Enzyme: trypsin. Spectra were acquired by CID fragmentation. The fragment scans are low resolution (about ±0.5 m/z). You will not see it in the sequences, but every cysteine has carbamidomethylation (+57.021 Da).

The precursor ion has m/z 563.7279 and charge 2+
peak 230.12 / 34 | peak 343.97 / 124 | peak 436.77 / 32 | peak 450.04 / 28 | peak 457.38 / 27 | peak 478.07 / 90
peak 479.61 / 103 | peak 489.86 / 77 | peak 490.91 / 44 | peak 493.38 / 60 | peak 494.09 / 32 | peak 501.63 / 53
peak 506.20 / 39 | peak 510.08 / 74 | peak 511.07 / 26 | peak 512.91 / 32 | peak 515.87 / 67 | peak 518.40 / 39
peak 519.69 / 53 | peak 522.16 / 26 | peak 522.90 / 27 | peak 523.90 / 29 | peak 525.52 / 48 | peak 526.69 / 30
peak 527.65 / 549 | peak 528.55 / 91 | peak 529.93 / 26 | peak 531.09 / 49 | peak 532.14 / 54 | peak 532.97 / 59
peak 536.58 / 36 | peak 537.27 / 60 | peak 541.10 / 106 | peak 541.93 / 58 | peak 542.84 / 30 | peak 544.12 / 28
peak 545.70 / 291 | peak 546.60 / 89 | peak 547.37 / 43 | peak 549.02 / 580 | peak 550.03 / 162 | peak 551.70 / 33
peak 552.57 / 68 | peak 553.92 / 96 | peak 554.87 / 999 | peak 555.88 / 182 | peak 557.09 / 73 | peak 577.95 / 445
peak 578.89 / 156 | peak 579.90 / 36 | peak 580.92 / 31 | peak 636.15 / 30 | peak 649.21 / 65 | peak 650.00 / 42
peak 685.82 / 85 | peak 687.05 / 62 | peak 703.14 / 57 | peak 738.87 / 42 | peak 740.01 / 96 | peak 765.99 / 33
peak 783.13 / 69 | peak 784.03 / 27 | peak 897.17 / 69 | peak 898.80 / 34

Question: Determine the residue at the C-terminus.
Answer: N, that is, asparagine.

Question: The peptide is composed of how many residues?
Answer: Residues: 10.

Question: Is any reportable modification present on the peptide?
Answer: Yes - oxidation on M7.

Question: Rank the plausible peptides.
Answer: ANEYASM[+15.9949]NPN 0.95

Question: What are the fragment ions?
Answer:
343.97  y3
577.95  y5
478.07  b4
549.02  b5
636.15  b6
783.13  b7
897.17  b8
531.09  b5-H2O
532.14  b5-NH3
450.04  a4
554.87  p-H2O++
550.03  b5 isotope
578.89  y5 isotope
784.03  b7 isotope

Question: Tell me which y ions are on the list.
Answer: y3 and y5.

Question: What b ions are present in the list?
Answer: b4, b5, b6, b7 and b8.

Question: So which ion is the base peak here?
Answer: The peak at m/z 554.87 is the ion p-H2O++, which here means the whole peptide after loss of water.

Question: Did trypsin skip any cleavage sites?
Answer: Missed sites: 0.